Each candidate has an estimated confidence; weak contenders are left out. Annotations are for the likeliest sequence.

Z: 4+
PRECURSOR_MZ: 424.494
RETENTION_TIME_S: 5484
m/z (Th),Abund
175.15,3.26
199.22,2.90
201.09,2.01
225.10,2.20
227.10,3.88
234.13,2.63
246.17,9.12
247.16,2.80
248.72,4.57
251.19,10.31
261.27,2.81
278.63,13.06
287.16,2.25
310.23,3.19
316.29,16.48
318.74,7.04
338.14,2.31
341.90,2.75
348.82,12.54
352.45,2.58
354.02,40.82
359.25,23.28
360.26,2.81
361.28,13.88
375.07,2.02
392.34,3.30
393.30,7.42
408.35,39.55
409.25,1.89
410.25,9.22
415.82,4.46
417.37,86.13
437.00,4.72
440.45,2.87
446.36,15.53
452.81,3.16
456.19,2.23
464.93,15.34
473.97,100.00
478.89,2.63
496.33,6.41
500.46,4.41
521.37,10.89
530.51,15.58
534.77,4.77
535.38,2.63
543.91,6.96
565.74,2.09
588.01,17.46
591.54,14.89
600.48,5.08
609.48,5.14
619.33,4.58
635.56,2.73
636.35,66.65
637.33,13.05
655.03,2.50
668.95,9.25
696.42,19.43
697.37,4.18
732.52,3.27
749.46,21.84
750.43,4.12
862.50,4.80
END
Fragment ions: 175.15 y1 +R; 246.17 y2 +A; 359.25 y3 +L; 496.33 y4 +H; 609.48 y5 +I; 696.42 y6 +S; 348.82 y6++; 417.37 y7++ +H; 278.63 y7+++; 473.97 y8++ +I; 316.29 y8+++; 530.51 y9++ +I; 354.02 y9+++; 588.01 y10++ +D; 393.30 b1 +[TMT6plex]-Y; 521.37 b2 +Q; 636.35 b3 +D; 749.46 b4 +I; 862.50 b5 +I; 500.46 b6++ +H; 543.91 b7++ +S; 600.48 b8++ +I; 668.95 b9++ +H; 446.36 b9+++; 408.35 y7-H2O++; 464.93 y8-H2O++; 619.33 b3-NH3; 360.26 y3 isotope; 637.33 b3 isotope; 697.37 y6 isotope; 750.43 b4 isotope
Putative peptide: [TMT6plex]-YQDIIHSIHLAR
Reliability: near certain
PTMs: a TMT 6/10/11-plex tag on the N-terminus; Theoretical neutral mass: 1693.9467 Da; Backbone bonds with an ion: 11 of 11; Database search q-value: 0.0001; Measured neutral mass: 1693.947 Da; Order not shown by the fragments: none

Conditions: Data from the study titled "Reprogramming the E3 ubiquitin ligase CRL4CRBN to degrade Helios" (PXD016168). Material from Homo sapiens was analysed. Experimental condition: run type: fraction series; strain: Jurkat; material: cells; health: T-cell acute lymphoblastic leukemia cell line; time: 4 hours; tmt channels: vehicle (DMSO) x3, ALV1 1 µM, ALV2 1 µM; fraction: 8. Enzyme used for proteolysis: trypsin. Instrument = Orbitrap Fusion Lumos; fragmentation = CID. Fragment tolerance: 0.5 m/z.